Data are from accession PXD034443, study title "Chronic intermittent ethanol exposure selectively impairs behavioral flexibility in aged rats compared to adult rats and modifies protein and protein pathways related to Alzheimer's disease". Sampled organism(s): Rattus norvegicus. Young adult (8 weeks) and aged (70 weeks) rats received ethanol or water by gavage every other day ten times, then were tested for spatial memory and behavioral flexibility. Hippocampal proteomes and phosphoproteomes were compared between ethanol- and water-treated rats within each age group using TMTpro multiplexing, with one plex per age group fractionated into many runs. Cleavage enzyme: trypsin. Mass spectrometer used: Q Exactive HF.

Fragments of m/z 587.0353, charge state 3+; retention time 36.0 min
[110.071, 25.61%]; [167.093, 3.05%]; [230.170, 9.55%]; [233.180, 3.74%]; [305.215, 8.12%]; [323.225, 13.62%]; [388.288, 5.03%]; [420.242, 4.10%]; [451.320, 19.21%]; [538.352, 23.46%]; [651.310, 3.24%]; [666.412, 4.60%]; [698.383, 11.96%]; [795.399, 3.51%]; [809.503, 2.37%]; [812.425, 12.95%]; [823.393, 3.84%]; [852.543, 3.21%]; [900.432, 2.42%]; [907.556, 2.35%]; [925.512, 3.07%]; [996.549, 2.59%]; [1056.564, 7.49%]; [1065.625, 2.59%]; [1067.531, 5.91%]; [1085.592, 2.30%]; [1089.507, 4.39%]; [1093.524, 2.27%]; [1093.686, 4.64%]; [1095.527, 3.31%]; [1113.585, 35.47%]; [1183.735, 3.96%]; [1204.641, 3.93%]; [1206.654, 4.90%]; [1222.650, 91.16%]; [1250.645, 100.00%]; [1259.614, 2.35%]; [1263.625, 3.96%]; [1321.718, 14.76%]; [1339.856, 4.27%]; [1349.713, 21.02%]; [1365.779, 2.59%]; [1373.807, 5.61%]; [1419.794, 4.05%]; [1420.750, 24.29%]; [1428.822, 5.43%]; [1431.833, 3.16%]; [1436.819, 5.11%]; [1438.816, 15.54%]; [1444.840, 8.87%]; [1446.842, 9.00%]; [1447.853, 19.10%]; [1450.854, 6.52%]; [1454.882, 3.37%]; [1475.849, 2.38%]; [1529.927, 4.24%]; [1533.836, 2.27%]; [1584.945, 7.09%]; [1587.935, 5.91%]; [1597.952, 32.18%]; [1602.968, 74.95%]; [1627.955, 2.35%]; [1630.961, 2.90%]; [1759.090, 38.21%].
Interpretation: [+304.2071]-DK[+304.2071]IQQSK[+304.2071] - 0.90
Molecular formula: C59[13C]21H138N14[15N]6O22 | Calculated monoisotopic mass: 1758.0821 Da | Intensity explained: 14% | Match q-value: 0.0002 | Source protein: Casein kinase I isoform gamma-3 (Csnk1g3, Q62763) | Precursor neutral mass: 1758.084 Da | Order not shown by the fragments: I3-Q4
Marked peaks:
305.215 cleaved tag
420.242 b1
451.320 y1
538.352 y2
666.412 y3
852.543 b2
907.556 y5
1093.686 b4
1339.856 y6
1759.090 parent